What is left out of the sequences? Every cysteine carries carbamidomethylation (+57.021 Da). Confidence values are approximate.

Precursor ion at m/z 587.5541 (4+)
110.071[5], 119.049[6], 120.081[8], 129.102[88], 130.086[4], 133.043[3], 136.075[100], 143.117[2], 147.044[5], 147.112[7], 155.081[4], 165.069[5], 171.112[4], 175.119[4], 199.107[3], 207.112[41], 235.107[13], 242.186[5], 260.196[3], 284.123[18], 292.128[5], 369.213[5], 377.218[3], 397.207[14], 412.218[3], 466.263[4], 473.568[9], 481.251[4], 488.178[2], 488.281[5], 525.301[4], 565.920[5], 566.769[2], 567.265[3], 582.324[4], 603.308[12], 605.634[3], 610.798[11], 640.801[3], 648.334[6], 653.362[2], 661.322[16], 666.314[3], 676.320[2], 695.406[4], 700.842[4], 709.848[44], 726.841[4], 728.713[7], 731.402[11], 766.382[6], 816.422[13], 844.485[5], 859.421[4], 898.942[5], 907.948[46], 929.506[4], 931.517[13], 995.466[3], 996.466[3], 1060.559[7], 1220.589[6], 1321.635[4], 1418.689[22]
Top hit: YAGLKPGELPTCESLKDT[+27.9949]IAR
Confidence in the match: good
Next best: none found
Mods: formylation on T18
Precursor mass error: -0.7 ppm
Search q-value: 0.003
Observed mass: 2346.187 Da
Marked peaks: immonium C(cam) = 133.043, immonium Y = 136.075, internal GL-CO = 143.117, internal PG = 155.081, internal GL = 171.112, y1 = 175.119, internal PT = 199.107, a2 = 207.112, b2 = 235.107, internal LK = 242.186, internal PGE = 284.123, b3 = 292.128, internal PGEL = 397.207, internal KPGE = 412.218, y8++ = 466.263, y12+++ = 473.568, internal PTCE = 488.178, y4 = 488.281, y5 = 603.308, y16+++ = 605.634, y10++ = 610.798, y17+++ = 648.334, y11++ = 661.322, y12-H2O++ = 700.842, y12++ = 709.848, y20+++ = 728.713, y6 = 731.402, b8 = 816.422, y7 = 844.485, y15++ = 859.421, y16-H2O++ = 898.942, y16++ = 907.948, b9 = 929.506, y8 = 931.517, y9 = 1060.559, y10 = 1220.589, y11 = 1321.635, y12 = 1418.689

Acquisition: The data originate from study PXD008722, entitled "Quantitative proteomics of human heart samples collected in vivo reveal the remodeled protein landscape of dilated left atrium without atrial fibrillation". Sample origin: Homo sapiens. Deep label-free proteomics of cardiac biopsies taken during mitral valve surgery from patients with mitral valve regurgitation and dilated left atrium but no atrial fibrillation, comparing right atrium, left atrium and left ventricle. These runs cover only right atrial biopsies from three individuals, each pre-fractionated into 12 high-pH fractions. Conditions of this sample: material: right atrium biopsy; clinical group: mitral valve regurgitation; fraction: 12. Digestion protease: trypsin. Mass spectrometer: Q Exactive. Fragmentation method: HCD.